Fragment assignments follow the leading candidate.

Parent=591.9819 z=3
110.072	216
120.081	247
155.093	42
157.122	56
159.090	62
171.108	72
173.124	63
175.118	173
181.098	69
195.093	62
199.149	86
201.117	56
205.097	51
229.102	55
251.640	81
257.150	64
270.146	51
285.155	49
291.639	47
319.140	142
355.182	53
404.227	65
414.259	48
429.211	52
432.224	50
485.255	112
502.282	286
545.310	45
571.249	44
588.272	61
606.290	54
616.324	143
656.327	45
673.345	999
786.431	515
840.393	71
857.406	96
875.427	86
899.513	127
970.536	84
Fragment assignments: y1 at 175.118, y4 at 502.282, y5 at 616.324, y6 at 673.345, y7 at 786.431, y8 at 899.513, b2 at 205.097, b3 at 319.140, b4 at 432.224, b6 at 606.290, b9 at 875.427, y4-NH3 at 485.255, b6-H2O at 588.272, a4 at 404.227, PM internal at 229.102, PTA internal at 270.146, GNL internal at 285.155, Imm-F at 120.081
Suggested sequence: FGNLSSPTAILGNPMVR, probability 99%
PTMs: none
Formula: C78H128N22O23S
Precursor mass error: -0.3 ppm
Share of listed intensity explained: 68%
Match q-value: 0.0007
Observed mass: 1772.924 Da
Order not shown by the fragments: F1-G2, P7-A9, P14-V16

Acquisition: Source species: Gallus gallus. Sample details: strain: specific-pathogen-free White Leghorn; material: spleen; time: 4 days post-infection. Proteins were proteolysed with trypsin. The mass spectrometer was Q Exactive.